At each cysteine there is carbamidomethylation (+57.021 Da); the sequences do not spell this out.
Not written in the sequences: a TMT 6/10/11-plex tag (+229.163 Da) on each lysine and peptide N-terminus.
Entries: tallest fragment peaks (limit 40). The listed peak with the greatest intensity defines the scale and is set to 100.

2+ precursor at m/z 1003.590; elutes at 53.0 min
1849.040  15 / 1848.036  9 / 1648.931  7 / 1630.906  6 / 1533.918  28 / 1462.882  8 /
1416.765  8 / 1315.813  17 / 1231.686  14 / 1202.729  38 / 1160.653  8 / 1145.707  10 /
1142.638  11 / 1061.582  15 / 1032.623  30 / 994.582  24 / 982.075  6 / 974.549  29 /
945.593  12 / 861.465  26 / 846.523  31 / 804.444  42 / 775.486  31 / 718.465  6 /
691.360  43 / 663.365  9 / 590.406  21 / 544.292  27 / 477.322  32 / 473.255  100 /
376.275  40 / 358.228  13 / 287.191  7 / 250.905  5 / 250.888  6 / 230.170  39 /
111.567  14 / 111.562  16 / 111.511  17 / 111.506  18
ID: GADAFLGLSVAGQLTK (0.99)
Calculated mass: 2005.1614 Da
Backbone bonds with an ion: 15 of 15
Observed mass: 2005.165 Da
Labelled peaks: intact tag 230.170 | b1 287.191 | b2 358.228 | y1 376.275 | b3 473.255 | y2 477.322 | b4 544.292 | y3 590.406 | a5 663.365 | b5 691.360 | y4 718.465 | y5 775.486 | b6 804.444 | y6 846.523 | b7 861.465 | y7 945.593 | b8 974.549 | parent-H2O 2+ 994.582 | y8 1032.623 | b9 1061.582 | b10-H2O 1142.638 | y9 1145.707 | b10 1160.653 | y10 1202.729 | b11 1231.686 | y11 1315.813 | b13 1416.765 | y12 1462.882 | y13 1533.918 | b15 1630.906 | y14 1648.931

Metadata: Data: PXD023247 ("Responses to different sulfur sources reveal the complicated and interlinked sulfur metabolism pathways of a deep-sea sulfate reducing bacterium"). The material is from Oceanidesulfovibrio marinus. Sample details: run type: fraction series; strain: CS1; material: cells. The peptides result from digestion with trypsin. Recorded with HCD fragmentation (instrument: Q Exactive Plus).